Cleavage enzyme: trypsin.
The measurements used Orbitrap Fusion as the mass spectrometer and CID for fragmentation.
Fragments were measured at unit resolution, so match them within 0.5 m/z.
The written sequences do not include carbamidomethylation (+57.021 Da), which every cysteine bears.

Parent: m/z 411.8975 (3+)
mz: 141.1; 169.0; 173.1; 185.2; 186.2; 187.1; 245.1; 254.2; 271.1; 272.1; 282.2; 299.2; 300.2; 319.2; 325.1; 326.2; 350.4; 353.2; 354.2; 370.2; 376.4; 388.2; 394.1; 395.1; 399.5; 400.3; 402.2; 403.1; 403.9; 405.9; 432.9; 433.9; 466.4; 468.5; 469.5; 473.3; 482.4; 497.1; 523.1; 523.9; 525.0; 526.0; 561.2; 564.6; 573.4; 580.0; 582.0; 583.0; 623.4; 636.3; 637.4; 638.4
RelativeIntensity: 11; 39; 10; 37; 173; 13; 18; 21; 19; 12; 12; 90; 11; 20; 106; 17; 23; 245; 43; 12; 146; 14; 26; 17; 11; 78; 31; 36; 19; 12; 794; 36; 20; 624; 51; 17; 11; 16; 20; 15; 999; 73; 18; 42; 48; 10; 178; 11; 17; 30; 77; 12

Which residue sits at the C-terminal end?
Lysine (K).

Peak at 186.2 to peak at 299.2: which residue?
The two peaks differ by 113.0; this matches leucine or isoleucine (L/I), residue mass 113.1.

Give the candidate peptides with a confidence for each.
1. ANLALFDGERK [0.99]

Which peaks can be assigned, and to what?
y6^2+ 376.4
y7^2+ 432.9
y8^2+ 468.5
y9^2+ 525.0
y10^2+ 582.0
b2 186.2
b3 299.2
b2-NH3 169.0
b4-NH3 353.2
b4-NH3 iso1 354.2

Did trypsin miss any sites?
After R10; 1 in total.

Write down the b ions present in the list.
b2 and b3.

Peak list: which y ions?
y6, y7, y8, y9 and y10.